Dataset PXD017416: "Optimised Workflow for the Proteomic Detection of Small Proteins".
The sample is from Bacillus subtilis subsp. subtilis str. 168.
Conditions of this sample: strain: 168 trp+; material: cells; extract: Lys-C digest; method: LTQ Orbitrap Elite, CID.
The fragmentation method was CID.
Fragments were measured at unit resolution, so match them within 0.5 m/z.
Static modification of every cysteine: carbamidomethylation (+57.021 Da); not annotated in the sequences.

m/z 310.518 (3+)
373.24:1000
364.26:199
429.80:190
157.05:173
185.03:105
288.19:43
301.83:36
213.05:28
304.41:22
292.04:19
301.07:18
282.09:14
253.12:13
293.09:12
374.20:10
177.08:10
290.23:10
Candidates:
#1 ALEALREK - 85%
#2 something unlisted - 15%
Formula: C40H72N12O13; Monoisotopic mass: 928.5342 Da; Bond coverage: 2 of 7; From protein: Arginine--tRNA ligase (argS, P46906); Protein positions: 275-282; Residues the ladder does not order: E3-K8
Peak labels: y6++ at 373.24 | y6-H2O++ at 364.26 | y7++ at 429.80 | a2 at 157.05 | b2 at 185.03